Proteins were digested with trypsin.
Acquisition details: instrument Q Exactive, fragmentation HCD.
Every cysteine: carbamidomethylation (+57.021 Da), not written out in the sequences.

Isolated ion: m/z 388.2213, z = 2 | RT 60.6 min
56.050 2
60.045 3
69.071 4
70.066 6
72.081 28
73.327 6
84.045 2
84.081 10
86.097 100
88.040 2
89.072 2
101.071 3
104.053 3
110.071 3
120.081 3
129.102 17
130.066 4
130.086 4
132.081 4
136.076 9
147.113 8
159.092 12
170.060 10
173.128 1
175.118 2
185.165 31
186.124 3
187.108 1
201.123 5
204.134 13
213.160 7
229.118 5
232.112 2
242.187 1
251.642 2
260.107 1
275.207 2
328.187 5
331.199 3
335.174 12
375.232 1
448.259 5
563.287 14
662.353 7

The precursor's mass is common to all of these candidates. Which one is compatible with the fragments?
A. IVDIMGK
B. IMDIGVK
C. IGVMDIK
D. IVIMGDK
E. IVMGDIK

IVDIMGK, listed as A.

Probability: 0.99
Fragment matches: 147.113 = y1, 204.134 = y2, 335.174 = y3, 448.259 = y4, 563.287 = y5, 662.353 = y6, 213.160 = b2, 328.187 = b3, 129.102 = y1-18, 130.086 = y1-17, 186.124 = y2-18, 187.108 = y2-17, 185.165 = a2, 201.123 = DI-28 internal, 229.118 = DI internal, 72.081 = V immonium, 84.081 = K-17 immonium, 86.097 = L/I immonium, 88.040 = D immonium, 104.053 = M immonium